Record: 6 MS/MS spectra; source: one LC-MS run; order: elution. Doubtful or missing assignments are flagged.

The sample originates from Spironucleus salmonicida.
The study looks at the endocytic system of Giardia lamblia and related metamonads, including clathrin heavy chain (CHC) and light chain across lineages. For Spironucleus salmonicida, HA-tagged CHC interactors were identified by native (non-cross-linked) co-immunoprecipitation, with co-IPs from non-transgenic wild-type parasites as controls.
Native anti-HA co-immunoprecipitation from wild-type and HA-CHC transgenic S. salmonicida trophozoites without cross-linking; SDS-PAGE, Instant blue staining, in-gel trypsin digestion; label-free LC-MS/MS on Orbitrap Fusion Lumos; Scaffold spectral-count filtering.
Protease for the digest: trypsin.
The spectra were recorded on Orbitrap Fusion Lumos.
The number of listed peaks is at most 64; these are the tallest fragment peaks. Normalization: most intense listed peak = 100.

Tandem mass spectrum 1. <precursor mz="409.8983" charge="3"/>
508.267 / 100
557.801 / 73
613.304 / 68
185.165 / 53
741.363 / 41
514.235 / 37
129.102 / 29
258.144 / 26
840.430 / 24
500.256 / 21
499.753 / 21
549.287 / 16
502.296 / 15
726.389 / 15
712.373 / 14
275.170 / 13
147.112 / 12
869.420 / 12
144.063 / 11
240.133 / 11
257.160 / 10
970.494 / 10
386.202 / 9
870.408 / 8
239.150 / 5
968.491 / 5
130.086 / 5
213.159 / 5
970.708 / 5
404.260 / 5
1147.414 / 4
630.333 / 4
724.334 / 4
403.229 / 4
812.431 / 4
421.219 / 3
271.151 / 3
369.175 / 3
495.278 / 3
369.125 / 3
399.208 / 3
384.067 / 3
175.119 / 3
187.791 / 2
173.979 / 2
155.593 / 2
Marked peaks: y(1) +K (147.112) | y(2) +Q (275.170) | y(3) +Q (403.229) | y(4) +V (502.296) | y(8)^2 (508.267) | y(9)^2 +V (557.801) | b(2) +LV (213.159) | b(6) (726.389) | y(1)-H2O (129.102) | y(1)-NH3 (130.086) | y(2)-H2O (257.160) | y(2)-NH3 (258.144) | y(3)-NH3 (386.202) | y(8)-NH3^2 (499.753) | y(9)-NH3^2 (549.287) | a(2) (185.165) | internal NR (271.151) | internal NRQ (399.208) | internal NRQD (514.235) | y(8)-NH3^2 iso1 (500.256)
Candidate sequences:
1. LVNRQDVQQK | confident, 98%
Mods: none
Theoretical neutral mass: 1226.6731 Da
Matched intensity: 65%
Bond coverage: 6 of 9

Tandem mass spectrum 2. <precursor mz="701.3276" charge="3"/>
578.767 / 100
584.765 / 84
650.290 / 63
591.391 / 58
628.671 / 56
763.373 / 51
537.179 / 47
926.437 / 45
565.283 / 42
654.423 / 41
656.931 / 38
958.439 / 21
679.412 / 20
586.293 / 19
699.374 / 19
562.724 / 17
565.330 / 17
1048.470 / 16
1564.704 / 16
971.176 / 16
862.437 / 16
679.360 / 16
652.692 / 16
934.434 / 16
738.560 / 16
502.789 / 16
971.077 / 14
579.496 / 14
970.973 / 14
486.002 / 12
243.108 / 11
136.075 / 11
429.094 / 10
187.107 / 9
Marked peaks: y(5) (650.290) | y(6) +I (763.373) | y(7) +Y (926.437) | y(15)^2 (958.439) | b(2) +VS (187.107) | b(8) (934.434) | b(9) +N (1048.470) | y(5)-CH4SO (586.293) | y(6)-CH4SO (699.374) | y(7)-CH4SO (862.437) | immonium Y (136.075)
Candidate sequences:
1. VSSFRDNQNQYINNM[Oxidation]QK | fairly confident, 90%
Mods: oxidation on M15
Theoretical neutral mass: 2100.9647 Da
Matched intensity: 29%
Bond coverage: 6 of 16

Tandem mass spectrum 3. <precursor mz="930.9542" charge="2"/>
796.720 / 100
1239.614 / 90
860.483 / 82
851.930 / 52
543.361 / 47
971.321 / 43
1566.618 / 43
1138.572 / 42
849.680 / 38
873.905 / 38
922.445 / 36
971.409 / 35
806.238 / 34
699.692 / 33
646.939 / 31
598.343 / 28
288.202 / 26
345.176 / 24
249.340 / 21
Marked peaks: y(2) +IR (288.202) | y(5) +LAA (543.361) | y(8) +TTD (860.483) | y(10) +YD (1138.572) | y(11) +T (1239.614) | b(3) +KTD (345.176) | prec-NH3^2 (922.445)
Candidate sequences:
1. KTDGGYTYDTTDLAAIR | fairly confident, 90%
Mods: none
Theoretical neutral mass: 1859.8901 Da
Matched intensity: 41%
Bond coverage: 6 of 16

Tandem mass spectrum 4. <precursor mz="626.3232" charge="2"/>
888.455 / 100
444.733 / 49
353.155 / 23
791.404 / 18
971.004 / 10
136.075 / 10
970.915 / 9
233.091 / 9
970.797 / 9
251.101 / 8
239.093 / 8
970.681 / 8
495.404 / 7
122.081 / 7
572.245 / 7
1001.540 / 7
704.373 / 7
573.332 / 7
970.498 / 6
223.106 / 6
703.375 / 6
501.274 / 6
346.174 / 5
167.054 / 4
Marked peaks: y(5) (573.332) | y(6) +M (704.373) | y(7) +S (791.404) | y(8) +P (888.455) | y(8)^2 (444.733) | y(9) +L (1001.540) | y(9)^2 (501.274) | b(2) +YS (251.101) | b(2)-H2O (233.091) | b(3)-H2O (346.174) | a(2) (223.106) | internal PSMQQ (572.245) | immonium Y (136.075)
Candidate sequences:
1. YSLPSMQQVAK | confident, 99%
Mods: none
Theoretical neutral mass: 1250.6329 Da
Matched intensity: 71%
Bond coverage: 5 of 10

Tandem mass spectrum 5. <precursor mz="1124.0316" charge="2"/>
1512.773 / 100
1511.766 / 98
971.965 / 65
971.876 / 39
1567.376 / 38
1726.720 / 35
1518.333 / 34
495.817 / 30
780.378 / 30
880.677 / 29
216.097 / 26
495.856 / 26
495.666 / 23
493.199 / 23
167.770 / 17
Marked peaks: y(8) (780.378) | y(15) (1511.766) | b(2) +SQ (216.097) | b(4) +NY (493.199) | y(15) iso1 (1512.773)
Candidate sequences:
1. SQNYDQPSSVIFTSGTSGFPK | tentative, 60%

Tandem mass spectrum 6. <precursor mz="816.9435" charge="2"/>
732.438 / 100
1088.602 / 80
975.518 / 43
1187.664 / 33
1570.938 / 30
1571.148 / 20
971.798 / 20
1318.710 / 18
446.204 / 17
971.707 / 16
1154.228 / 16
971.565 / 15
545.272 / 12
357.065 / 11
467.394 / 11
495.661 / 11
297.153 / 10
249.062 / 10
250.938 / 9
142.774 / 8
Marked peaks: y(6) (732.438) | y(8) +QD (975.518) | y(9) +I (1088.602) | y(10) +V (1187.664) | y(11) +M (1318.710) | b(4) (446.204) | b(5) +V (545.272) | b(3)-H2O (297.153)
Candidate sequences:
1. VSQMVIQDPTLFVR | fairly confident, 90%
Mods: none
Theoretical neutral mass: 1631.8705 Da
Matched intensity: 64%
Bond coverage: 5 of 13